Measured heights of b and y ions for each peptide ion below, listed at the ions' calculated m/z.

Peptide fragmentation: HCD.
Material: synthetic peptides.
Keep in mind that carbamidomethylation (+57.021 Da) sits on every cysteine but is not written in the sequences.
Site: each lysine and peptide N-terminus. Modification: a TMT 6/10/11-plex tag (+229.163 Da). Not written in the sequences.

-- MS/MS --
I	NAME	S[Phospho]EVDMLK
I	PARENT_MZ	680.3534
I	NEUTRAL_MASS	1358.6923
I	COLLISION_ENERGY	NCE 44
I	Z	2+
# Peak m/z | Height | ion
376.276 | 100.0 | y(1)
620.400 | 55.0 | y(3)
489.360 | 32.0 | y(2)
735.427 | 22.0 | y(4)
397.169 | 12.0 | b(1)
834.496 | 9.0 | y(5)
740.307 | 8.0 | b(4)
963.538 | 4.0 | y(6)

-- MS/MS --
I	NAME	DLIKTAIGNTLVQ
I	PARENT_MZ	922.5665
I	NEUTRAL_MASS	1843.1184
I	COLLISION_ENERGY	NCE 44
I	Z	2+
# Peak m/z | Height | ion
345.197 | 100.0 | b(1)
550.858 | 76.0 | b(6)++
147.076 | 61.0 | y(1)
458.281 | 57.0 | b(2)
692.932 | 55.0 | b(9)++
571.365 | 34.0 | b(3)
607.400 | 30.0 | b(7)++
635.910 | 26.0 | b(8)++
246.145 | 20.0 | y(2)
743.456 | 10.0 | b(10)++
928.623 | 9.0 | b(4)
1029.671 | 7.0 | b(5)
1100.708 | 5.0 | b(6)
1213.792 | 2.0 | b(7)
1384.856 | 2.0 | b(9)
799.998 | 1.0 | b(11)++
1270.813 | 1.0 | b(8)

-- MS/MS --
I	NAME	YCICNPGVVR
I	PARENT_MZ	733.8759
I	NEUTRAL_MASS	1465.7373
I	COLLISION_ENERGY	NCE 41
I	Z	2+
# Peak m/z | Height | ion
175.119 | 100.0 | y(1)
553.264 | 80.0 | b(2)
940.422 | 54.0 | b(5)
527.330 | 45.0 | y(5)
666.348 | 39.0 | b(3)
393.234 | 38.0 | b(1)
826.379 | 35.0 | b(4)
1074.518 | 18.0 | y(9)
274.187 | 15.0 | y(2)
1094.496 | 15.0 | b(7)
401.205 | 14.0 | y(7)++
801.404 | 14.0 | y(7)
914.488 | 11.0 | y(8)
641.373 | 9.0 | y(6)
430.277 | 6.0 | y(4)
373.256 | 3.0 | y(3)
1037.475 | 3.0 | b(6)
1193.564 | 2.0 | b(8)

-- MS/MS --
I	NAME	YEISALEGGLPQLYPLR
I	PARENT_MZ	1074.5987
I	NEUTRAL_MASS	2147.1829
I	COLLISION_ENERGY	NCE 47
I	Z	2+
# Peak m/z | Height | ion
522.276 | 100.0 | b(2)
393.234 | 67.0 | b(1)
175.119 | 50.0 | y(1)
722.392 | 28.0 | b(4)
385.256 | 25.0 | y(3)
793.429 | 25.0 | b(5)
635.360 | 22.0 | b(3)
548.319 | 10.0 | y(4)
1149.599 | 10.0 | b(9)
906.513 | 9.0 | b(6)
886.515 | 8.0 | y(7)
1113.641 | 6.0 | y(10)
1035.556 | 5.0 | b(7)
661.403 | 4.0 | y(5)
1092.578 | 4.0 | b(8)
288.203 | 3.0 | y(2)
1262.683 | 2.0 | b(10)
1513.837 | 2.0 | y(14)
789.462 | 1.0 | y(6)
1056.620 | 1.0 | y(9)
1242.684 | 1.0 | y(11)
1355.768 | 1.0 | y(12)
1426.805 | 1.0 | y(13)

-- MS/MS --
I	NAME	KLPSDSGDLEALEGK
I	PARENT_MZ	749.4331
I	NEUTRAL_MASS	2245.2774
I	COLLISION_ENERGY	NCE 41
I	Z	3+
# Peak m/z | Height | ion
629.856 | 100.0 | b(8)++
500.316 | 54.0 | b(5)++
433.297 | 50.0 | y(2)
562.340 | 32.0 | y(3)
587.428 | 23.0 | b(1)
294.218 | 16.0 | b(1)++
675.424 | 16.0 | y(4)
746.461 | 15.0 | y(5)
750.919 | 15.0 | b(10)++
350.760 | 14.0 | b(2)++
376.276 | 12.0 | y(1)
686.398 | 12.0 | b(9)++
700.512 | 9.0 | b(2)
572.342 | 6.0 | b(7)++
875.504 | 6.0 | y(6)
442.802 | 5.0 | b(4)++
543.832 | 5.0 | b(6)++
1258.704 | 5.0 | b(8)
786.438 | 4.0 | b(11)++
999.624 | 4.0 | b(5)
988.588 | 3.0 | y(7)
1103.615 | 3.0 | y(8)
1247.668 | 2.0 | y(10)
399.286 | 1.0 | b(3)++
1500.831 | 1.0 | b(10)
1546.780 | 1.0 | y(13)

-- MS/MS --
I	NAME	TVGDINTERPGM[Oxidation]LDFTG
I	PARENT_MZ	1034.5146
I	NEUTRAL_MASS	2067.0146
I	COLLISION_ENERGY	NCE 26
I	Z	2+
# Peak m/z | Height | ion
872.940 | 100.0 | b(14)++
602.335 | 58.3 | b(4)
331.218 | 16.7 | b(1)
430.286 | 16.7 | b(2)
996.999 | 16.7 | b(16)++
1466.694 | 16.7 | y(13)
853.376 | 8.3 | y(8)
946.475 | 8.3 | b(15)++
1009.477 | 8.3 | y(9)
1059.552 | 8.3 | b(8)

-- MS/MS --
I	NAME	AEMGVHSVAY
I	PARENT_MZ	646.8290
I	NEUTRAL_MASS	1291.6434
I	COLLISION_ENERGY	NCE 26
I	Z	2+
# Peak m/z | Height | ion
556.292 | 100.0 | b(9)++
471.239 | 95.0 | b(7)++
427.723 | 46.0 | b(6)++
520.773 | 46.0 | b(8)++
717.380 | 37.0 | b(5)
854.439 | 12.0 | b(6)
576.278 | 6.0 | y(5)
618.312 | 6.0 | b(4)
253.118 | 5.0 | y(2)
182.081 | 3.0 | y(1)
941.471 | 3.0 | b(7)
430.250 | 2.0 | b(2)
439.219 | 2.0 | y(4)
561.290 | 1.0 | b(3)

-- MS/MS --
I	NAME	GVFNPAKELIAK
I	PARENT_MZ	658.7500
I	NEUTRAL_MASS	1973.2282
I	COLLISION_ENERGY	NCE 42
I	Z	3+
# Peak m/z | Height | ion
647.371 | 100.0 | b(4)
447.313 | 87.0 | y(2)
376.276 | 75.0 | y(1)
651.385 | 73.0 | b(8)++
386.260 | 69.0 | b(2)
664.439 | 63.0 | y(8)++
287.192 | 58.0 | b(1)
707.927 | 46.0 | b(9)++
560.397 | 44.0 | y(3)
533.328 | 42.0 | b(3)
673.481 | 41.0 | y(4)
586.863 | 34.0 | b(7)++
802.524 | 33.0 | y(5)
764.469 | 23.0 | b(10)++
815.461 | 19.0 | b(6)
580.394 | 15.0 | y(6)++
794.995 | 12.0 | y(10)++
799.987 | 12.0 | b(11)++
1327.871 | 11.0 | y(8)
721.461 | 7.0 | y(9)++
744.424 | 7.0 | b(5)

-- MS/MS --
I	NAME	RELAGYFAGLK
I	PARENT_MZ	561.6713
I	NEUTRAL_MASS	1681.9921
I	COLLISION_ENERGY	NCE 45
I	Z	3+
# Peak m/z | Height | ion
376.276 | 100.0 | y(1)
546.381 | 79.0 | y(3)
617.418 | 59.0 | y(4)
756.457 | 50.0 | b(5)
378.732 | 49.0 | b(5)++
460.264 | 27.0 | b(6)++
489.360 | 25.0 | y(2)
919.520 | 25.0 | b(6)
258.161 | 22.0 | b(2)++
386.271 | 15.0 | b(1)
533.798 | 15.0 | b(7)++
764.487 | 13.0 | y(5)
193.639 | 10.0 | b(1)++
350.221 | 10.0 | b(4)++
515.314 | 10.0 | b(2)
699.435 | 10.0 | b(4)
314.703 | 9.0 | b(3)++
628.398 | 7.0 | b(3)
1194.647 | 6.0 | b(9)
569.316 | 5.0 | b(8)++
597.827 | 5.0 | b(9)++
1066.588 | 5.0 | b(7)
1137.625 | 2.0 | b(8)
245.184 | 1.0 | y(2)++
984.572 | 1.0 | y(7)

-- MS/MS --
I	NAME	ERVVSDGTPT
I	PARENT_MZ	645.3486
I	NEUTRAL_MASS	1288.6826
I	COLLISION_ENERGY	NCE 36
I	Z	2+
# Peak m/z | Height | ion
217.118 | 100.0 | y(2)
458.258 | 88.0 | b(6)++
537.293 | 24.0 | b(8)++
1073.579 | 14.0 | b(8)
915.510 | 12.0 | b(6)
486.769 | 11.0 | b(7)++
585.819 | 5.0 | b(9)++
972.531 | 5.0 | b(7)
318.166 | 2.0 | y(3)
359.213 | 2.0 | b(1)
400.745 | 2.0 | b(5)++
713.451 | 1.0 | b(4)
931.484 | 1.0 | y(9)

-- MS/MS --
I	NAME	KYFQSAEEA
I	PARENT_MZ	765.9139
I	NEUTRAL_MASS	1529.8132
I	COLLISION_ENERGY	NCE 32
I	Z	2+
# Peak m/z | Height | ion
656.869 | 100.0 | b(7)++
556.829 | 60.0 | b(5)++
721.390 | 58.0 | b(8)++
592.347 | 53.0 | b(6)++
513.313 | 43.0 | b(4)++
587.428 | 11.0 | b(1)
750.491 | 6.0 | b(2)
1025.618 | 6.0 | b(4)
897.560 | 5.0 | b(3)
1112.651 | 4.0 | b(5)
219.098 | 3.0 | y(2)
1183.688 | 3.0 | b(6)
348.140 | 2.0 | y(3)
1312.730 | 2.0 | b(7)

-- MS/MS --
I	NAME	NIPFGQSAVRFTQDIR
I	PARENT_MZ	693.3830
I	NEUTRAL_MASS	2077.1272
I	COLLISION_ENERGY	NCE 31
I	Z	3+
# Peak m/z | Height | ion
895.973 | 100.0 | b(14)++
288.203 | 90.9 | y(2)
457.297 | 12.1 | b(2)
175.119 | 9.1 | y(1)
344.213 | 6.1 | b(1)
811.426 | 6.1 | y(14)++

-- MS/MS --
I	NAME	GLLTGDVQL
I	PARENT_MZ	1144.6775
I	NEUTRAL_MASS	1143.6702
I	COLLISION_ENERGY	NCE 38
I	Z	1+
# Peak m/z | Height | ion
786.456 | 100.0 | b(6)
400.276 | 81.0 | b(2)
513.360 | 50.0 | b(3)
287.192 | 40.0 | b(1)
614.407 | 21.0 | b(4)
885.524 | 10.0 | b(7)
671.429 | 9.0 | b(5)
1013.583 | 6.0 | b(8)
260.160 | 1.0 | y(2)